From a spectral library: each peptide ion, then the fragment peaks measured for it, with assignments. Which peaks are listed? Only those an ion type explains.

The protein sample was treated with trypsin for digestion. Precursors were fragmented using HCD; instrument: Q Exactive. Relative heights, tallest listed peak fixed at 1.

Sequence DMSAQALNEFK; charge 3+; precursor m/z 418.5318
    <mz>87.056</mz><i>0.250</i> imm. N
    <mz>101.071</mz><i>0.251</i> imm. Q
    <mz>104.053</mz><i>0.140</i> imm. M
    <mz>120.081</mz><i>1.000</i> imm. F
    <mz>129.102</mz><i>0.395</i> y1-H2O
    <mz>130.086</mz><i>0.228</i> y1-NH3
    <mz>147.113</mz><i>0.497</i> y1
    <mz>219.080</mz><i>0.619</i> a2
    <mz>247.074</mz><i>0.224</i> b2
    <mz>276.170</mz><i>0.089</i> y2-H2O
    <mz>287.134</mz><i>0.131</i> int SAQ
    <mz>294.181</mz><i>0.511</i> y2
    <mz>316.096</mz><i>0.186</i> b3-H2O
    <mz>334.106</mz><i>0.174</i> b3
    <mz>387.133</mz><i>0.249</i> b4-H2O
    <mz>391.159</mz><i>0.089</i> int NEF
    <mz>405.208</mz><i>0.169</i> y3-H2O
    <mz>416.222</mz><i>0.083</i> y7-H2O++
    <mz>423.222</mz><i>0.092</i> y3
    <mz>520.242</mz><i>0.184</i> y4-NH3
    <mz>533.203</mz><i>0.118</i> b5
    <mz>537.266</mz><i>0.744</i> y4
    <mz>604.235</mz><i>0.127</i> b6
    <mz>650.348</mz><i>0.323</i> y5
    <mz>721.390</mz><i>0.336</i> y6
Assignment confidence: 0.99

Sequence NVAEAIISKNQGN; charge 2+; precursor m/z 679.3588
    <mz>101.071</mz><i>0.558</i> imm. Q
    <mz>186.123</mz><i>1.000</i> a2
    <mz>214.118</mz><i>0.800</i> b2
    <mz>272.124</mz><i>0.347</i> int AEA
    <mz>285.156</mz><i>0.409</i> b3
    <mz>560.279</mz><i>0.272</i> y5
    <mz>598.320</mz><i>0.238</i> b6
    <mz>647.311</mz><i>0.698</i> y6
    <mz>670.354</mz><i>0.310</i> parent-H2O++
    <mz>670.846</mz><i>0.366</i> parent-NH3++
    <mz>743.367</mz><i>0.210</i> y7-NH3
    <mz>760.395</mz><i>0.689</i> y7
    <mz>873.477</mz><i>0.299</i> y8
    <mz>944.513</mz><i>0.237</i> y9
    <mz>1144.594</mz><i>0.249</i> y11
Assignment confidence: 0.99

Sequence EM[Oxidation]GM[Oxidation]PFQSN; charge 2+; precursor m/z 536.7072
    <mz>84.045</mz><i>0.169</i> imm. E-H2O
    <mz>87.056</mz><i>0.299</i> imm. N
    <mz>101.071</mz><i>0.292</i> imm. Q
    <mz>120.081</mz><i>0.325</i> imm. F
    <mz>133.061</mz><i>1.000</i> y1
    <mz>202.082</mz><i>0.117</i> y2-H2O
    <mz>203.066</mz><i>0.500</i> y2-NH3
    <mz>216.098</mz><i>0.085</i> int QS
    <mz>217.134</mz><i>0.177</i> int PF-CO
    <mz>220.092</mz><i>0.835</i> y2
    <mz>245.128</mz><i>0.113</i> int PF
    <mz>259.074</mz><i>0.121</i> b2-H2O
    <mz>277.084</mz><i>0.064</i> b2
    <mz>316.096</mz><i>0.518</i> b3-H2O
    <mz>330.140</mz><i>0.167</i> y3-H2O
    <mz>331.122</mz><i>0.072</i> y3-NH3
    <mz>334.106</mz><i>0.112</i> b3
    <mz>348.150</mz><i>0.095</i> y3
    <mz>373.186</mz><i>0.227</i> int PFQ
    <mz>460.216</mz><i>0.080</i> int PFQS
    <mz>463.131</mz><i>0.528</i> b4-H2O
    <mz>481.142</mz><i>0.235</i> b4
    <mz>574.260</mz><i>0.082</i> y5-H2O
    <mz>575.242</mz><i>0.065</i> y5-NH3
    <mz>592.270</mz><i>0.131</i> y5
    <mz>661.266</mz><i>0.094</i> b6-CH4SO
    <mz>725.268</mz><i>0.064</i> b6
    <mz>789.319</mz><i>0.084</i> b7-CH4SO
Assignment confidence: 0.99

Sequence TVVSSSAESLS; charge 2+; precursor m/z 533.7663
    <mz>74.061</mz><i>0.074</i> a1
    <mz>84.045</mz><i>0.038</i> imm. E-H2O
    <mz>86.097</mz><i>1.000</i> imm. L/I
    <mz>88.040</mz><i>0.017</i> y1-H2O
    <mz>102.055</mz><i>0.055</i> imm. E
    <mz>106.050</mz><i>0.086</i> y1
    <mz>173.128</mz><i>0.409</i> a2
    <mz>183.113</mz><i>0.015</i> b2-H2O
    <mz>201.087</mz><i>0.016</i> int AE
    <mz>201.123</mz><i>0.386</i> b2
    <mz>219.134</mz><i>0.035</i> y2
    <mz>300.191</mz><i>0.030</i> b3
    <mz>614.315</mz><i>0.017</i> b7-H2O
    <mz>743.356</mz><i>0.029</i> b8-H2O
    <mz>761.372</mz><i>0.014</i> b8
    <mz>830.387</mz><i>0.046</i> b9-H2O
Assignment confidence: 0.99